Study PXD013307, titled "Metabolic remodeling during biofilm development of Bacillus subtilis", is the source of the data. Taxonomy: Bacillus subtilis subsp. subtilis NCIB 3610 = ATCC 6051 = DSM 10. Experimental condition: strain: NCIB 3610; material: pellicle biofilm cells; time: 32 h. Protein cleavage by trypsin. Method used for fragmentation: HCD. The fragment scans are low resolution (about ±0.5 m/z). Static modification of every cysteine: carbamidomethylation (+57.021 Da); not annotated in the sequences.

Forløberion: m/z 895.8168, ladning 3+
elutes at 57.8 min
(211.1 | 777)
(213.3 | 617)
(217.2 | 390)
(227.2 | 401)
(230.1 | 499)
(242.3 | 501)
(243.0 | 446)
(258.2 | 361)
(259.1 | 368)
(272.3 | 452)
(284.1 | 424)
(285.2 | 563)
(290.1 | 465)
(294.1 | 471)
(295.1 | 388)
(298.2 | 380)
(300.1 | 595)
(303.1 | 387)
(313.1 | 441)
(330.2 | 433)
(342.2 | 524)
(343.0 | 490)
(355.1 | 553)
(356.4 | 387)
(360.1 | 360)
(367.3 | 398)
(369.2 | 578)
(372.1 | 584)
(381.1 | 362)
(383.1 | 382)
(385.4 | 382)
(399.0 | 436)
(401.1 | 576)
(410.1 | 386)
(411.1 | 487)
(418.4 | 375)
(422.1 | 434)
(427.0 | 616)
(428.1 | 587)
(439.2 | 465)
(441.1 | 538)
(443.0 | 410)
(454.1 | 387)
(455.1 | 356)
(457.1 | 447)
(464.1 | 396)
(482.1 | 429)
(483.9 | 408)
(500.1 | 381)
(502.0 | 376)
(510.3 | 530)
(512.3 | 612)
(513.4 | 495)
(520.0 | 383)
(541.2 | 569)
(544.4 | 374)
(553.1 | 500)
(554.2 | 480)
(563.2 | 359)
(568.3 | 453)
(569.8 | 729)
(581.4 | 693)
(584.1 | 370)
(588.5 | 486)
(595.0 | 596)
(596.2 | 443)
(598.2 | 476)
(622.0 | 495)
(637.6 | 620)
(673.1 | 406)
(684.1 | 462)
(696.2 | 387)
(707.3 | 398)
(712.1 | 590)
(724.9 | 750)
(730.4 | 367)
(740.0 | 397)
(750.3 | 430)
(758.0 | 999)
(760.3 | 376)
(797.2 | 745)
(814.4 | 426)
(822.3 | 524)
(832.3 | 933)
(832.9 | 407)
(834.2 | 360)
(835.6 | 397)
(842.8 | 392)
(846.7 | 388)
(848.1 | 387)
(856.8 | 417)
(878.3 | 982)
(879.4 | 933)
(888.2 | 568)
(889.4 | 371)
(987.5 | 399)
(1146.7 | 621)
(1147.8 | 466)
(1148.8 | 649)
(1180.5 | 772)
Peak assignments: b9 at 797.2 | b8 at 684.1 | b4 at 313.1
Top hit: AIGAANEGIDLLQSSVGTTEGLGIVTAK [0.90]
Theoretical neutral mass: 2684.4232 Da
Share of listed intensity explained: 3%
Cleavages seen: 3 of 27
From protein: Catalase-2 (katE, P42234)
Order not fixed by the main ion series: A1-A4, A5-G8, D10-K28